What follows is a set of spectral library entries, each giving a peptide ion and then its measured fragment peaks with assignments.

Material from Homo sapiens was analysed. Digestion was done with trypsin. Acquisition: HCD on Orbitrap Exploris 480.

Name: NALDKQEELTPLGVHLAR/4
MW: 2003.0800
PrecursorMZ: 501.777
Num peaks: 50
129.102 570
136.076 250
158.092 669 a2
175.119 285 y1
183.149 260 int PL-CO
186.087 290 b2
211.144 111 int PL
215.139 99 int LT
226.119 83
248.653 228 y4²⁺
268.166 117 int PLG
288.180 128 y8³⁺
304.162 73
326.698 152 y6²⁺
359.240 197 y3
372.189 116 int DKQ
383.240 171 y7²⁺
405.209 124
431.766 999 y8²⁺
482.291 246 y9²⁺
483.193 153
496.299 421 y4
504.279 80
531.302 50
569.313 42 y15³⁺
595.369 90 y5
630.279 61
642.360 62
652.255 49
652.390 799 y6
667.341 40
715.367 32
723.402 38
743.356 86
765.473 318 y7
826.395 47
844.408 50
856.443 42
862.525 698 y8
928.444 26 b8
939.475 32
957.493 27
963.570 81 y9
1049.523 19
1076.658 26 y10
1170.334 22
1205.698 22 y11
1668.944 14
1822.766 15
1947.135 15
Chance of being right: 99%

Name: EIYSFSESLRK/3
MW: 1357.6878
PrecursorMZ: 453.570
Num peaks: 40
120.081 572 immonium F
129.102 933 y1-H2O
130.086 208 y1-NH3
136.076 999 immonium Y
147.113 273 y1
197.128 301
201.124 80 int SL
207.113 276
215.139 219 a2
223.108 155 int YS-CO
242.186 68
251.103 78 int YS
333.683 45
357.250 44
360.206 53 y6²⁺
366.178 77
383.217 45
405.250 63
433.740 113 y7²⁺
477.256 152 y8²⁺
503.330 138 y4
551.355 280
558.789 67 y9²⁺
581.269 291
591.311 54
632.370 102 y5
666.359 75
674.421 74
676.343 43
679.452 41
694.352 336
706.391 65
719.406 337 y6
749.383 67
765.423 30
793.421 127
802.590 19
825.410 19
866.474 108 y7
953.512 83 y8
Chance of being right: 99%

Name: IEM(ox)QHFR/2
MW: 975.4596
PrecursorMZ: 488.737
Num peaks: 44
120.081 56 immonium F
129.102 78
147.113 73
165.069 59
175.119 367 y1
195.076 78
201.123 118
215.139 676 a2
230.113 58
243.134 371 b2
259.074 67
285.642 59 y4-NH3²⁺
322.187 468 y2
335.674 206 y5-CH4SO²⁺
367.673 268 y5²⁺
382.677 115
391.190 584
400.195 205 y6-CH4SO²⁺
423.189 400 y6-H2O²⁺
432.195 269 y6²⁺
456.737 269 prec-CH4SO²⁺
459.246 468 y3
553.253 24
562.260 24
569.295 41 y4-H2O
570.278 116 y4-NH3
587.304 500 y4
619.281 34
627.291 43
643.319 78
653.316 83
670.341 999 y5-CH4SO
733.325 51
734.340 426 y5
781.373 86
782.361 67
799.384 797 y6-CH4SO
844.360 37
845.372 59 y6-H2O
846.360 48 y6-NH3
863.382 407 y6
932.462 12
991.428 11
1008.451 79
Chance of being right: 99%

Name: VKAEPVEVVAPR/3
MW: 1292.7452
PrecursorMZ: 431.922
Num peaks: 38
120.081 342
129.102 938
130.087 257
147.113 322
175.119 514 y1
197.128 227 int PV
201.123 601
218.150 137
251.150 241
255.145 297 y2-NH3
272.172 320 y2
298.692 152
338.599 169
343.209 622 y3
357.178 140
360.029 145
361.027 164
362.027 443
428.251 178 b4
442.278 999 y4
482.299 105
522.255 132
525.304 217 b5
531.315 162
541.346 514 y5
624.376 210 b6
631.294 152
642.348 117
652.378 178 y6-H2O
670.389 530 y6
731.365 57
733.466 57
753.418 261 b7
793.420 47
815.380 177
852.486 86 b8
999.532 45
1170.550 69
Chance of being right: 98%